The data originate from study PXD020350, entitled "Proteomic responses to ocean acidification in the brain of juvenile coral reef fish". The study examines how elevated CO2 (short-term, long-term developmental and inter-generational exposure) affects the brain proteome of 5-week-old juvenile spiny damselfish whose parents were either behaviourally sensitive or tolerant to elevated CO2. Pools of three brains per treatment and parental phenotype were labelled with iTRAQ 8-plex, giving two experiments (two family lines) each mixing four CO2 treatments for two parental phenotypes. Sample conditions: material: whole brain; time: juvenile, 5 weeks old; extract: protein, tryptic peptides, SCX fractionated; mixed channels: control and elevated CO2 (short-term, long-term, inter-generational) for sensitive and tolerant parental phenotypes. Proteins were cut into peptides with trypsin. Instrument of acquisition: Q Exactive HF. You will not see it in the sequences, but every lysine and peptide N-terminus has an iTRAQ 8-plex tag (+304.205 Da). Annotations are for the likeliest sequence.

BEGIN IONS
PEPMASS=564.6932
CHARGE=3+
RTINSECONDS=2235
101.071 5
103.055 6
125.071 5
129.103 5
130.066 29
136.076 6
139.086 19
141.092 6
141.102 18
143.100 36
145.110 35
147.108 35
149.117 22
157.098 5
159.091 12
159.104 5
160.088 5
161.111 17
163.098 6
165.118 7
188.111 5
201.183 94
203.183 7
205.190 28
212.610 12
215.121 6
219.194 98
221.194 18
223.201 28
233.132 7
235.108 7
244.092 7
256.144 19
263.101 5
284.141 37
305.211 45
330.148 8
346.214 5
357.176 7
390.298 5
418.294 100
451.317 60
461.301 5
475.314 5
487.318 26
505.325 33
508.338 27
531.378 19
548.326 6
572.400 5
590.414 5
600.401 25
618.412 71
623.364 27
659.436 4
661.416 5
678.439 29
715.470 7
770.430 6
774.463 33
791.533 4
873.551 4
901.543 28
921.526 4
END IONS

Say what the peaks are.
b_1+ 418.294, b_3+ 618.412, y_1+ 451.317, cleaved tag 305.211, b_2+ 505.325, y_3+ 678.439, b_5+ 901.543, b_2-H2O+ 487.318, b_3-H2O+ 600.401, immonium W 159.091, b_4+ 715.470, y_2-NH3+ 548.326, a_3+ 590.414, a_1+ 390.298, y_3-NH3+ 661.416, a_5+ 873.551, y_4+ 791.533

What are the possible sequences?
LSLPWLLNK (0.99)

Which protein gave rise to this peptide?
Plexin-A1 (A0A3Q1G4R9), residues 379 to 387; number of other genes with the same peptide: 2.

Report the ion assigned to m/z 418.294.
The ion at m/z 418.294 is b_1+, corresponding to the first residue (L), charge 1+.

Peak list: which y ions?
y1, y3 and y4.

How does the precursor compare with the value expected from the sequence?
Error in ppm: -1.0 (calculated m/z 564.6938).